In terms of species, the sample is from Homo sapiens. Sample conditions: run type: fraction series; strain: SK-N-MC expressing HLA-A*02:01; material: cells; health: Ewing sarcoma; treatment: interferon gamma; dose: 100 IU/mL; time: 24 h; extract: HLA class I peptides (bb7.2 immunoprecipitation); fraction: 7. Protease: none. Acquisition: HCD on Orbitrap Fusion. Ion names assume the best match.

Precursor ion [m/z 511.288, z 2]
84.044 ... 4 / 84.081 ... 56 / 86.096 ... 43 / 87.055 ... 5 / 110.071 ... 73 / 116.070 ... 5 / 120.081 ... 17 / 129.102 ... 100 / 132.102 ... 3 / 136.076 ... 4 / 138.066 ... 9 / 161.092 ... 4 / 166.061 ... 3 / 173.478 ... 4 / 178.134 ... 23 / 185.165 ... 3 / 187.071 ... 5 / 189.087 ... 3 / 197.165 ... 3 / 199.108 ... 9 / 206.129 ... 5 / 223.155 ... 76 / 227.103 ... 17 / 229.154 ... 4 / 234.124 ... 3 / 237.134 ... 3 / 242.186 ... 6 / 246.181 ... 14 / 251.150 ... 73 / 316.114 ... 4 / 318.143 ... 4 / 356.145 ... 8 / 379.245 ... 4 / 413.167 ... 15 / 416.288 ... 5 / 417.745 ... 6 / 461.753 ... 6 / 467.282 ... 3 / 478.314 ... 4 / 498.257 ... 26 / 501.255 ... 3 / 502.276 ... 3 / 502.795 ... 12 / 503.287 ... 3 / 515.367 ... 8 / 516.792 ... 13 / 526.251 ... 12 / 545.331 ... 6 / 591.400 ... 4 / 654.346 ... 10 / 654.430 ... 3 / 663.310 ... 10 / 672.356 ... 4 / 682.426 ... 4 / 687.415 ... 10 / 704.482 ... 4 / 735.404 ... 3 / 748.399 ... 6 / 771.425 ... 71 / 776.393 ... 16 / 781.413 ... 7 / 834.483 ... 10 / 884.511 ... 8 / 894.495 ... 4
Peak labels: 246.181 [y2+ +KV] | 416.288 [y4+ +GL] | 545.331 [y5+ +E] | 771.425 [y7+ +PE] | 884.511 [y8+ +L] | 251.150 [b2+ +HL] | 663.310 [b6+] | 776.393 [b7+ +L] | 229.154 [y2-NH3+] | 223.155 [a2+] | 748.399 [a7+] | 187.071 [int. EG] | 199.108 [int. PE-CO] | 227.103 [int. PE] | 242.186 [int. LK] | 316.114 [int. EEG] | 356.145 [int. PEE] | 413.167 [int. PEEG] | 526.251 [int. PEEGL] | 654.346 [int. PEEGLK] | 84.044 [immonium E-H2O] | 84.081 [immonium K-NH3] | 86.096 [immonium L/I] | 110.071 [immonium H]
Proposed sequence: HLPEEGLKV
Estimated probability: 0.99
Modified residues: none
Formula: C46H76N12O14
Matched intensity: 61%
Cleavages seen: 6 of 8
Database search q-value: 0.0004
Order taken from the database: P3-E4, K8-V9